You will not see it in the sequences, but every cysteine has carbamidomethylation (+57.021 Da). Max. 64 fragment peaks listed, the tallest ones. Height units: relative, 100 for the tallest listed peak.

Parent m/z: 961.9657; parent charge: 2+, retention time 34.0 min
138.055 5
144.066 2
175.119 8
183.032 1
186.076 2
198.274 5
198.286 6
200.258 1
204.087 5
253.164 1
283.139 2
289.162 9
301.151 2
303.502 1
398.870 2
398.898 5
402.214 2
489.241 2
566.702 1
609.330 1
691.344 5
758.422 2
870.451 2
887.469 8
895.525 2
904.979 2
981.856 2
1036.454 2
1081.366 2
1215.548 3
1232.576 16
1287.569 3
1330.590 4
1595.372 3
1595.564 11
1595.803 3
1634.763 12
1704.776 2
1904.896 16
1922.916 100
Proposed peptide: VNSFKDTEDELRAENR - very likely
Modifications: none
Elemental formula: C79H127N25O31
Calculated monoisotopic mass: 1921.9130 Da
Precursor error: +2.0 ppm
Intensity explained: 67%
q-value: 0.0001
Measured neutral mass: 1921.917 Da
Peak identities:
mz,ion
175.119,y1
283.139,b3-H2O
289.162,y2
301.151,b3
489.241,y4
691.344,b6
758.422,y6
870.451,y7-NH3
887.469,y7
1036.454,b9
1215.548,y10-NH3
1232.576,y10
1330.590,y11-NH3
1634.763,b14
1922.916,parent

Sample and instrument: organism=Schistosoma mansoni. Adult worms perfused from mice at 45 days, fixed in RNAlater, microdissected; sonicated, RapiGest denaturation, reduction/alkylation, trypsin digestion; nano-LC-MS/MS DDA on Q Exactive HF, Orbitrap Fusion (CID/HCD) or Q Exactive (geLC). Sample details: material: esophageal fragment; time: adult, 45 days after mouse infection. The sample was digested using trypsin.